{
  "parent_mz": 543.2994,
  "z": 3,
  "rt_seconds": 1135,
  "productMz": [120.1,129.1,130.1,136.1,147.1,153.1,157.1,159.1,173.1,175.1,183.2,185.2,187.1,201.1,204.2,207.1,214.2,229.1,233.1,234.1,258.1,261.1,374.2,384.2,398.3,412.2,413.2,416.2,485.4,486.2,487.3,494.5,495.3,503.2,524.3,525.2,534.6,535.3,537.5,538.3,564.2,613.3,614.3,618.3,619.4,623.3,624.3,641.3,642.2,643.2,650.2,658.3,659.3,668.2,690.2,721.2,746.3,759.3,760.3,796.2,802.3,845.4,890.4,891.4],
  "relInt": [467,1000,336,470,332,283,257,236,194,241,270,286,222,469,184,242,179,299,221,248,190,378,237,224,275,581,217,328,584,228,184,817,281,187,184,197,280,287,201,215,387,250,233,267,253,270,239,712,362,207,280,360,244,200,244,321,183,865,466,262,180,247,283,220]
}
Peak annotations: y(1) 147.1, y(2) 204.2, y(3) 261.1, y(4) 374.2, y(5) 487.3, y(7) 658.3, y(8) 759.3, y(9) 890.4, y(10)²⁺ 494.5, b(7) 641.3, b(6)-NH3 525.2, b(7)-H2O 623.3, a(7) 613.3, p-H2O³⁺ 537.5, b(7)+i 642.2, y(8)+i 760.3
Rank 1: KTPTGGVPMTGNLLGGK (confident, 99%)
Calculated mass: 1626.8763 Da | Precursor error: +0.0 ppm | Cleavages seen: 9 of 16 | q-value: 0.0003 | Measured neutral mass: 1626.876 Da

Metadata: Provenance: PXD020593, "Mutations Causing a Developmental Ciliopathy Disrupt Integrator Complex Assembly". The study's record names Drosophila melanogaster and Homo sapiens. Conditions of this sample: strain: S2. Protein digestion was performed with trypsin. Instrument of acquisition: Orbitrap Fusion. Fragment tolerance: 0.5 m/z.